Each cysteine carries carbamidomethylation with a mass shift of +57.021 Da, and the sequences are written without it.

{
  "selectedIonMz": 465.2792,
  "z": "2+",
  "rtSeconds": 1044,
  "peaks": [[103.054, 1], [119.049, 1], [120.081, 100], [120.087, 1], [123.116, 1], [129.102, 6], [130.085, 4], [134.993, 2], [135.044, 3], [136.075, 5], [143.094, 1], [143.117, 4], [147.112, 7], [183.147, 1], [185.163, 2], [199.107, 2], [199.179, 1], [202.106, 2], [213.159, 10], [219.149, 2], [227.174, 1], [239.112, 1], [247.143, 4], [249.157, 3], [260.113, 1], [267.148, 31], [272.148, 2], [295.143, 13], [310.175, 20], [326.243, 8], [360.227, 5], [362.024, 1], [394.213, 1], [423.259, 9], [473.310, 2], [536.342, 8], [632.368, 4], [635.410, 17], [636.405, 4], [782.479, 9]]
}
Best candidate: FFVLLYK
ID confidence: almost certain, 99%
Formula: C50H72N8O9
Precursor error: +1.7 ppm
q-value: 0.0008
Source protein: Eukaryotic translation initiation factor 3 subunit L (eif3L, Q86LA2)
Species: Dictyostelium discoideum
Observed mass: 928.544 Da
Explained peaks: y1 147.112 | y2 310.175 | y3 423.259 | y4 536.342 | y5 635.410 | y6 782.479 | b2 295.143 | b3 394.213 | y1-H2O 129.102 | y1-NH3 130.085 | a2 267.148 | internal-VL-CO 185.163 | internal-LL-CO 199.179 | internal-VL 213.159 | internal-FV-CO 219.149 | internal-LL 227.174 | internal-FV 247.143 | internal-VLL 326.243 | internal-FVL 360.227 | internal-FVLL 473.310 | immonium F 120.081 | immonium Y 136.075

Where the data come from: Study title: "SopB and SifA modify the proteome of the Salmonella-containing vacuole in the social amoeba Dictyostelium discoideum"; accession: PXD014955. The study covers Dictyostelium discoideum and Salmonella enterica subsp. enterica serovar Typhimurium str. 14028S. Recorded for this sample: fraction: gel slice 5. Digestion was done with trypsin. MS instrument: Q Exactive | fragmentation: HCD.